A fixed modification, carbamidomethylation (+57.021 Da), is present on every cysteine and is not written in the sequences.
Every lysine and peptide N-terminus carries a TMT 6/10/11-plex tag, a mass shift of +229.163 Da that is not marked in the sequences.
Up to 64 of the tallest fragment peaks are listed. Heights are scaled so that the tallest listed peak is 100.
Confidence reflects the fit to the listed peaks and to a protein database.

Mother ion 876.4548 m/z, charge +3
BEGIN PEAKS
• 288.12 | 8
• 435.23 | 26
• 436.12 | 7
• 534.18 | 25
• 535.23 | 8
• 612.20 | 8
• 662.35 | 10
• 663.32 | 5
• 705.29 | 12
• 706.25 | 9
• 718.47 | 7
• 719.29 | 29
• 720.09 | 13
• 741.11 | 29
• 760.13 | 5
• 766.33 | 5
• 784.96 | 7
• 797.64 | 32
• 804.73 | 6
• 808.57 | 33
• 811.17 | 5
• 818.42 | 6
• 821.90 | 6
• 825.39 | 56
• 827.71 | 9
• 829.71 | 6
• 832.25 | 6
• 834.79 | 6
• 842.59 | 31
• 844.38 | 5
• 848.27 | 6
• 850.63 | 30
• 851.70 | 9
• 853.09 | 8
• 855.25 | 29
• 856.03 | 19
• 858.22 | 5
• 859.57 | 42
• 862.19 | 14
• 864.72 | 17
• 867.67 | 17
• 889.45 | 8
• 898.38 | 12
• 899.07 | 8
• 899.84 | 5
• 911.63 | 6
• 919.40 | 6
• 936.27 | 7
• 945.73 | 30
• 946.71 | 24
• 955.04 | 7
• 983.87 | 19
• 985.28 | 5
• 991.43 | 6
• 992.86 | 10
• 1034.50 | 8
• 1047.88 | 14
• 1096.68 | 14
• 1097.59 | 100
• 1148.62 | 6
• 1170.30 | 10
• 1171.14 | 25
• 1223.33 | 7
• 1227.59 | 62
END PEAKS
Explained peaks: 288.12 y2 +IR, 435.23 y3 +F, 534.18 y4 +V, 662.35 y5 +Q, 719.29 y6 +G, 832.25 y7 +L, 919.40 y8 +S, 1034.50 y9 +D, 1223.33 b9, 705.29 b10²⁺ +W, 741.11 b11²⁺ +A, 797.64 b12²⁺ +L, 855.25 b13²⁺ +D, 898.38 b14²⁺ +S, 955.04 b15²⁺ +L, 983.87 b16²⁺ +G, 1047.88 b17²⁺ +Q, 1170.30 b19²⁺ +VF, 1227.59 b20²⁺ +I, 889.45 b14-H2O²⁺, 945.73 b15-H2O²⁺, 436.12 y3 iso1, 535.23 y4 iso1, 663.32 y5 iso1, 720.09 y6 iso1
ID: TYAACQDALWALDSLGQVFIR
Reliability: good
Modified residues: only the fixed ones
Share of listed intensity explained: 41%
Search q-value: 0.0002
Protein match: MKIAA0297 protein (Tecpr2, Q6ZQE1)
Neutral mass: 2626.343 Da

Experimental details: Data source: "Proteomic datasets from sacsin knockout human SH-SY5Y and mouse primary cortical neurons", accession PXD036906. The material is from Mus musculus. The peptides come from proteins digested with trypsin. Note that fragmentation was by CID. MS2 resolution: low (0.5 m/z tolerance).